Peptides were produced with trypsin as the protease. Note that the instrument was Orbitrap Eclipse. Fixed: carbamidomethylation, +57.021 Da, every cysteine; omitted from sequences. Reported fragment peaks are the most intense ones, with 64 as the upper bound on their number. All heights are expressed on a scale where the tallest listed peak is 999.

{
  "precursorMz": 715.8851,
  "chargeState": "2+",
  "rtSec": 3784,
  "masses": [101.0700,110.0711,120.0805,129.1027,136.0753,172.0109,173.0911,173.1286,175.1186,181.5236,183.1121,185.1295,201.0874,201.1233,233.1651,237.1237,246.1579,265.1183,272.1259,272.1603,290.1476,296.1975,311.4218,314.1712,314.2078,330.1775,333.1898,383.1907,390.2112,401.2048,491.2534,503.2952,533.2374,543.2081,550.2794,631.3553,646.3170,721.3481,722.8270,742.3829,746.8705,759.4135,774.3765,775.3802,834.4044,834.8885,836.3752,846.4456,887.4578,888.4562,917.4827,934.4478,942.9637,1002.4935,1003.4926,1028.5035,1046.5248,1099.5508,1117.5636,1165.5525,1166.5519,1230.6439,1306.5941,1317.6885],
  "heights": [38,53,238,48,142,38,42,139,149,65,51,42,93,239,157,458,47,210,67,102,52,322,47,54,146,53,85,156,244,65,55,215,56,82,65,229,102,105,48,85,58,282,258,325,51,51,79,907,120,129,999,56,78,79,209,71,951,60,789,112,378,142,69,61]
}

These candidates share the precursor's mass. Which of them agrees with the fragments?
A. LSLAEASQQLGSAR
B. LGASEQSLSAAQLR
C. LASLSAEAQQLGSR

LSLAEASQQLGSAR, labeled A.

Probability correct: 99%
Explained peaks: 917.4827 y9 | 1046.5248 y10 | 846.4456 y8 | 1117.5636 y11 | 296.1975 b3-H2O | 759.4135 y7 | 390.2112 y4 | 201.1233 b2 | 631.3553 y6 | 503.2952 y5 | 175.1186 y1 | 314.2078 b3 | 1230.6439 y12 | 173.1286 a2 | 272.1603 internal SLA | 201.0874 internal AE | 333.1898 y3 | 742.3829 y7-NH3 | 272.1259 internal AEA | 550.2794 y11-H2O^2 | 401.2048 internal SLAE | 1317.6885 y13 | 1099.5508 y11-H2O | 314.1712 internal LAE | 183.1121 b2-H2O | 246.1579 y2 | 185.1295 internal LA | 173.0911 internal AE-CO | 101.0700 Imm-Q
Further peaks fit a co-eluting peptide: TYYDIGALQDDR, charge 2, m/z 715.33; its peaks: 265.1183 b2 | 290.1476 y2 | 543.2081 b4 | 646.3170 y5 | 774.3765 y7 | 887.4578 y8 | 1002.4935 y9 | 1165.5525 y10